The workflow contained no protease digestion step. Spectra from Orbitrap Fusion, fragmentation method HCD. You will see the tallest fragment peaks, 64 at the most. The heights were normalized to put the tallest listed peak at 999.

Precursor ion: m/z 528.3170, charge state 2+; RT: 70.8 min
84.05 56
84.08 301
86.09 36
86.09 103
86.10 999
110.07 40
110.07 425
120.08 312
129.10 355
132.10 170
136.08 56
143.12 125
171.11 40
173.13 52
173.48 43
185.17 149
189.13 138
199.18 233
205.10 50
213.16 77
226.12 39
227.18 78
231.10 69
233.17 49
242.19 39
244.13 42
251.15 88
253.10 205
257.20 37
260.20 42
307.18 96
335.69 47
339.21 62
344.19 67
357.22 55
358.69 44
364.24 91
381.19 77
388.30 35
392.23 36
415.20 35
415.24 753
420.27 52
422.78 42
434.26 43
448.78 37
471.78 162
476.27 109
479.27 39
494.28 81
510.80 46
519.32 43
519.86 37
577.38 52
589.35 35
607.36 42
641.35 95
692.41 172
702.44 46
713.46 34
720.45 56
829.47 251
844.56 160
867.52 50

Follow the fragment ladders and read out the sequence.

Charge 2+ and m/z 528.3170 put the neutral mass of the precursor at 1054.619 Da.

From a start of water plus a proton (19.018), the y ions read from the C-terminal end:
y1 132.10: +113.08 = L/I
y2 189.13: +57.03 = G
y? 577.38: +388.25 = an unresolved gap
y? 692.41: +115.03 = D
y? 829.47: +137.06 = H
Delta (MH+ - last y): 226.16 = possibly L/I + L/I

b ions, from the N-terminus, starting at a proton (1.007):
b2 227.18: +226.17 = possibly L/I + L/I
b3 364.24: +137.06 = H
b4 479.27: +115.03 = D
b5 607.36: +128.09 = K
b6 720.45: +113.09 = L/I
b7 867.52: +147.07 = F
Beyond the last b ion, up to the whole peptide (MH+, less water): 170.10 = maybe A + V, or G + L/I; order not shown

From these steps alone: {226.17}HDKLFGL. I and L are not distinguished.

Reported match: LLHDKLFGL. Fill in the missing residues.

The gap of 226.17 is LL, calculated 226.168.
Whole peptide: calculated 1054.618 Da, measured 1054.619.

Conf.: 0.99
Labelled peaks:
- imm(K-NH3), 84.08
- imm(L/I), 86.10
- imm(H), 110.07
- imm(F), 120.08
- y1, 132.10
- y2-H2O, 171.11
- y2, 189.13
- a2, 199.18
- internal FG, 205.10
- b2, 227.18
- internal KL, 242.19
- internal DK, 244.13
- internal LH, 251.15
- internal HD, 253.10
- internal DKL, 357.22
- b3, 364.24
- internal HDK, 381.19
- y7++, 415.24
- b7++, 434.26
- y8++, 471.78
- b4, 479.27
- internal LHDK, 494.28
- prec-H2O++, 519.32
- y5, 577.38
- b5-H2O, 589.35
- b5, 607.36
- y6, 692.41
- b6-H2O, 702.44
- b6, 720.45
- y7, 829.47
- b7, 867.52